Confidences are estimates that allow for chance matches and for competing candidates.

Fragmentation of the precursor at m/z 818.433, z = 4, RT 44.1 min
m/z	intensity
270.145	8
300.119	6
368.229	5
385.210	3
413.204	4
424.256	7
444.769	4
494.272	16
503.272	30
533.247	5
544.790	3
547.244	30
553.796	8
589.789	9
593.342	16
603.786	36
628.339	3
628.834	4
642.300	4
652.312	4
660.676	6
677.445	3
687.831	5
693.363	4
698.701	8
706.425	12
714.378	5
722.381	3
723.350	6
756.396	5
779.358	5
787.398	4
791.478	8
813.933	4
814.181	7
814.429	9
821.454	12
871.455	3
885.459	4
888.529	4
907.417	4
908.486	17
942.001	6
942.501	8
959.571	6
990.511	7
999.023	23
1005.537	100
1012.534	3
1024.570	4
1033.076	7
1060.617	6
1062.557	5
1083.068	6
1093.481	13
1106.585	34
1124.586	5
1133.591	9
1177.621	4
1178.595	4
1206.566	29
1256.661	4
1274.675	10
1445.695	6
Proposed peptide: LGGNYHHQGELPAAKPVINPATPSDIVGYVR [high, 99%]
Modifications: none
Chemical formula: C147H228N42O43
Share of listed intensity explained: 87%
Cleavages seen: 20 of 30
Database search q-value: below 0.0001
From protein: Bifunctional protein PutA (putA, A0A6L9JJ78)
Precursor neutral mass: 3269.703 Da
Order taken from the database: L1-H6, G9-E10, P16-V17, G28-R31
Explained peaks: y(4) (494.27); y(5) (593.34); y(6) (706.43); y(7) (821.45); y(8) (908.49); y(9) (1005.54); y(9)^2 (503.27); y(10) (1106.59); y(10)^2 (553.80); y(11) (1177.62); y(12) (1274.68); y(20)^2 (1033.08); b(6) (642.30); b(7) (779.36); b(8) (907.42); b(10) (1093.48); b(10)^2 (547.24); b(11) (1206.57); b(11)^2 (603.79); b(12)^2 (652.31); b(13)^2 (687.83); b(14) (1445.70); b(14)^2 (723.35); b(15)^2 (787.40); b(17)^2 (885.46); b(18)^2 (942.00); b(18)^3 (628.34); b(19)^2 (999.02); b(20)^3 (698.70); b(21)^2 (1083.07); b(21)^3 (722.38); b(22)^2 (1133.59); y(10)-18^2 (544.79); y(12)-18 (1256.66); y(12)-18^2 (628.83); y(20)-17^2 (1024.57); b(19)-17^2 (990.51); b(22)-18^2 (1124.59); prec-18^4 (813.93); prec-17^4 (814.18); int PAT (270.15); int PSD (300.12); int PAAK (368.23); int DIVG (385.21); int PSDI (413.20); int PVIN (424.26); prec-17^4 13C (814.43); b(18)^2 13C (942.50)

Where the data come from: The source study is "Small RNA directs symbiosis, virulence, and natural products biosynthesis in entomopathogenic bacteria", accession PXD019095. Species sampled: Photorhabdus laumondii. Digestion was done with trypsin. Instrument for these spectra: Q Exactive.